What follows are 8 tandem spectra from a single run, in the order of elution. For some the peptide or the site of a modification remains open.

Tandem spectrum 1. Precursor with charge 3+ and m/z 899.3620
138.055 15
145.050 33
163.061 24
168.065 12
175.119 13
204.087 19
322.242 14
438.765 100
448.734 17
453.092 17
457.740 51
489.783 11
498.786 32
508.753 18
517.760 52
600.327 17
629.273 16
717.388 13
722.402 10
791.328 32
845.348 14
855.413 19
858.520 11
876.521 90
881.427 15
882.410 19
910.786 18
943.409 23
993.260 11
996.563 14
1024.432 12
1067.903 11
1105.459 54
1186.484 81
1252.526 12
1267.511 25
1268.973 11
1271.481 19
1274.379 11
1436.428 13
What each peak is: no ion series assigned
ID: unassigned
Precursor neutral mass: 2695.064 Da

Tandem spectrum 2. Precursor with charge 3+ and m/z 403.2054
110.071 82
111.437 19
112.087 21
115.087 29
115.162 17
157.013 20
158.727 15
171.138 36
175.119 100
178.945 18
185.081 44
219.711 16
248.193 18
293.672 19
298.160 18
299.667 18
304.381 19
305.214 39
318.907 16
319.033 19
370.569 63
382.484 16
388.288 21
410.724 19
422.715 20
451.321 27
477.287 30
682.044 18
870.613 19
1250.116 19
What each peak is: no ion series assigned
ID: unassigned
Precursor neutral mass: 1206.594 Da

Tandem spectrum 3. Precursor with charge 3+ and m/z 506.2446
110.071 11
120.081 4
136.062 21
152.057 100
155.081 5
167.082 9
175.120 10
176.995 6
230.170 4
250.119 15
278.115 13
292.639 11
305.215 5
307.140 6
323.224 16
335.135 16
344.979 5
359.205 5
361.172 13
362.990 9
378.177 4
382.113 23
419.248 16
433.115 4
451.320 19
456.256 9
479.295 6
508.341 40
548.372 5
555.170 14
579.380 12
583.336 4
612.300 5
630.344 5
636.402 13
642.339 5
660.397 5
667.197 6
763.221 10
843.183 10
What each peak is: no ion series assigned
ID: unidentified
Precursor neutral mass: 1515.712 Da

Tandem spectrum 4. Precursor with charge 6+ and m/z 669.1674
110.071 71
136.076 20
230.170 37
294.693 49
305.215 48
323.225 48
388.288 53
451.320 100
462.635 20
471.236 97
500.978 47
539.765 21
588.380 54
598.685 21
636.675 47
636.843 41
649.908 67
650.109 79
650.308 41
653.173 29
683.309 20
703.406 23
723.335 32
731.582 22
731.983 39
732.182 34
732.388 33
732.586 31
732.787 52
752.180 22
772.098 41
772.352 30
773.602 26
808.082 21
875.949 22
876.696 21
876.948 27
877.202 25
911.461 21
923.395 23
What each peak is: no ion series assigned
ID: no confident match
Precursor neutral mass: 4008.961 Da

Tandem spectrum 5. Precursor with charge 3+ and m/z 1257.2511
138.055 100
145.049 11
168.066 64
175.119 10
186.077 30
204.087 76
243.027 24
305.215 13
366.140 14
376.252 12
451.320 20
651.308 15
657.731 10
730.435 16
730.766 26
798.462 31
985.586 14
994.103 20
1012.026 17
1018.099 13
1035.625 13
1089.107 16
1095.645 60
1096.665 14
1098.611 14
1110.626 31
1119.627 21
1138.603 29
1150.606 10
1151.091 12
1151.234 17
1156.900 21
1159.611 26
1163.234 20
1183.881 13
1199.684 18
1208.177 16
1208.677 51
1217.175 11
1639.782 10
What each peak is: no ion series assigned
ID: no peptide assigned
Precursor neutral mass: 3768.731 Da

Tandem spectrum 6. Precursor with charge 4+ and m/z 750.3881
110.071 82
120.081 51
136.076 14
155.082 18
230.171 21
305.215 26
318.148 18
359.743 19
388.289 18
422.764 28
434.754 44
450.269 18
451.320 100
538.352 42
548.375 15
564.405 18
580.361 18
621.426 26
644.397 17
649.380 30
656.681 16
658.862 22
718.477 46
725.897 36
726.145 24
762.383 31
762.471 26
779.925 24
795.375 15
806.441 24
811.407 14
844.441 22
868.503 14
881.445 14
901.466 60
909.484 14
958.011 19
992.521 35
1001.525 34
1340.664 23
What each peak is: 110.071 -> H immonium; 305.215 -> cleaved tag; 450.269 -> y5-H3PO4(2+); 451.320 -> y1; 580.361 -> y2; 649.380 -> y3-H3PO4; 658.862 -> b9(2+); 725.897 -> precursor-H3PO4(4+); 726.145 -> precursor-H3PO4(4+) M+1; 762.471 -> y4-H3PO4; 779.925 -> b11(2+); 844.441 -> b12(2+); 901.466 -> b13(2+); 958.011 -> b14(2+); 992.521 -> b15-H2O(2+); 1001.525 -> b15(2+)
ID: [+304.2071]-NAALERVEELEENISHLS[+79.9663]EK[+304.2071]
Confidence: 0.95
Also possible: none in contention
Precursor mass error: -2.4 ppm
Protein's organism: Homo sapiens
Precursor neutral mass: 2997.523 Da

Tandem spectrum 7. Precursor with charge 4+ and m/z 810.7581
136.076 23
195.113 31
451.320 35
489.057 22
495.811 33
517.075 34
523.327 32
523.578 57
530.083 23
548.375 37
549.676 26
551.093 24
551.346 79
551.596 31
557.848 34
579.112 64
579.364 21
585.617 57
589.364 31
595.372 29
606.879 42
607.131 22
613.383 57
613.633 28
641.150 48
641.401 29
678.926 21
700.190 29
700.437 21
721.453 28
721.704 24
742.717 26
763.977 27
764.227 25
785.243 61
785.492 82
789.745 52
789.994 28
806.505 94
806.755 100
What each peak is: no ion series assigned
ID: none found
Precursor neutral mass: 3239.003 Da

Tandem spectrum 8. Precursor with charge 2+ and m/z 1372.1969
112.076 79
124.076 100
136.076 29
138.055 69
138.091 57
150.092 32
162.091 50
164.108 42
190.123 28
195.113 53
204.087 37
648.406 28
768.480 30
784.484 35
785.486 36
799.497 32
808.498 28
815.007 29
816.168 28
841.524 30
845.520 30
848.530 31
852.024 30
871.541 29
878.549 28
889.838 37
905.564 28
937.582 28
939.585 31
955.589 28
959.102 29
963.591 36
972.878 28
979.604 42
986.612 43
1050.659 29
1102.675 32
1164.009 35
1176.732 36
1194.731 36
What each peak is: no ion series assigned
ID: unassigned
Precursor neutral mass: 2742.379 Da

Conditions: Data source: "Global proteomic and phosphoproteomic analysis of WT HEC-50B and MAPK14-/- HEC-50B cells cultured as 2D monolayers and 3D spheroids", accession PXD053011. In terms of species, the sample is from Homo sapiens. Sample details: strain: HEC-50B; material: cells; time: 12 days culture; extract: phosphopeptides (Fe-NTA enrichment); mixed conditions: wild type and MAPK14 knockout, 2D monolayer and 3D spheroid; fraction: 3. The enzyme used for digestion was trypsin. Instrument: Orbitrap Exploris 480; fragmentation: HCD.